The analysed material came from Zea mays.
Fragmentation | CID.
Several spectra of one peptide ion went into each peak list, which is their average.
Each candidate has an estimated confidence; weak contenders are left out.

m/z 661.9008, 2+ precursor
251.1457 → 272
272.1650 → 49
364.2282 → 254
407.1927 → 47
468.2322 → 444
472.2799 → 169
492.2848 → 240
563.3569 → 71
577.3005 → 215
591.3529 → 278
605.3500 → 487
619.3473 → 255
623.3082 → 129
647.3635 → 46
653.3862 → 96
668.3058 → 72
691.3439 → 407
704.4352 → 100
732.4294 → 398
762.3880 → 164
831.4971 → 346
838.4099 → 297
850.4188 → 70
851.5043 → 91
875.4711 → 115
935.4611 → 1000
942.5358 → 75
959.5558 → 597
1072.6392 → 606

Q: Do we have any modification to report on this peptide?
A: No, none to report.

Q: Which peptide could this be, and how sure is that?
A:
  IHLQVIFPISR (0.99)

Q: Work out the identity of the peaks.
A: 251.15 = b_2; 364.23 = b_3; 472.28 = y_4; 492.28 = b_4; 563.36 = a_5; 591.35 = b_5; 605.35 = y_10^2; 619.35 = y_5; 653.39 = precursor-NH3^2; 704.44 = b_6; 732.43 = y_6; 831.50 = y_7; 851.50 = b_7; 942.54 = y_8-NH3; 959.56 = y_8; 1072.64 = y_9

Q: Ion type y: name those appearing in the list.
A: y4, y5, y6, y7, y8, y9 and y10.

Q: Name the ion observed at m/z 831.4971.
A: Assignment for m/z 831.4971: y_7, i.e. the last 7 residues (VIFPISR), charge 1+.